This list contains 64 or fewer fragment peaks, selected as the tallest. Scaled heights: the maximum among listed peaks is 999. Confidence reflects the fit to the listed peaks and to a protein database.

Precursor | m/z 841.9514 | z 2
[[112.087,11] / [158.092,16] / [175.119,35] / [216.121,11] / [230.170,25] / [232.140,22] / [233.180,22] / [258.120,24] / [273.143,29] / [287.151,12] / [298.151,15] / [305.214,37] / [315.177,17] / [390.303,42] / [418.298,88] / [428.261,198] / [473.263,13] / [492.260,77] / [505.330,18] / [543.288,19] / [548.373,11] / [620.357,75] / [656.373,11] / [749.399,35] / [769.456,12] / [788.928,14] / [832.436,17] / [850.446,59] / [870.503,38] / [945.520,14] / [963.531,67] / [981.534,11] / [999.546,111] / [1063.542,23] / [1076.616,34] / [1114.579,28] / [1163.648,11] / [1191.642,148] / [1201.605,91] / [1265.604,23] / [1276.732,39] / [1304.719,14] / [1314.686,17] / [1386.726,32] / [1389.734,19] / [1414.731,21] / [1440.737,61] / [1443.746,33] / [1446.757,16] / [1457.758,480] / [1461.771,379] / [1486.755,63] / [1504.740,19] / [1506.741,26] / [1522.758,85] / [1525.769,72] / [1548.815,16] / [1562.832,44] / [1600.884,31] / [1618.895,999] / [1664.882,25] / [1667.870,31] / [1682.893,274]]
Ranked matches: {"(tmtpro)-LSDETLLDIM(ox)GR": "99%"}
Modified residues: a TMTpro tag on the N-terminus and oxidation on M10
Calculated mass: 1681.8881 Da
Mass error: +0.1 ppm
Matched intensity: 39%
Protein match: hexokinase (HK1, A0A9F2KVR1)
Location: 31-42
Neutral mass: 1681.888 Da
Stretches of unproven order: none
Fragment matches: {"parent": 1682.893, "y4-CH4SO": 428.261, "b8": 1191.642, "y9-CH4SO": 999.546, "y11-CH4SO": 1201.605, "b1": 418.298, "y4": 492.260, "b3": 620.357, "b6": 963.531, "b5": 850.446, "a1": 390.303, "a9": 1276.732, "y8-CH4SO": 870.503, "whole tag": 305.214, "b4": 749.399, "y1": 175.119, "b7": 1076.616, "y10-CH4SO": 1114.579, "y9": 1063.542, "y11": 1265.604, "y2": 232.140, "y5-CH4SO": 543.288, "b2": 505.330, "y3-CH4SO": 315.177, "b5-H2O": 832.436, "y1-NH3": 158.092, "b6-H2O": 945.520, "b9": 1304.719, "y7-CH4SO": 769.456, "y6-CH4SO": 656.373, "a8": 1163.648, "immonium R-NH3": 112.087}

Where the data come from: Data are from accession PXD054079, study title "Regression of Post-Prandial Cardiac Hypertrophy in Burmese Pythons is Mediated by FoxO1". Species sampled: Python bivittatus. Sample details: material: heart ventricle tissue; mixed: pooled feeding timepoints (TMT multiplex). Enzymatic digestion was performed using trypsin. Instrument: Q Exactive HF-X. These are deconvoluted peaks, so an ion of higher charge, the precursor included, can appear at its 1+ m/z.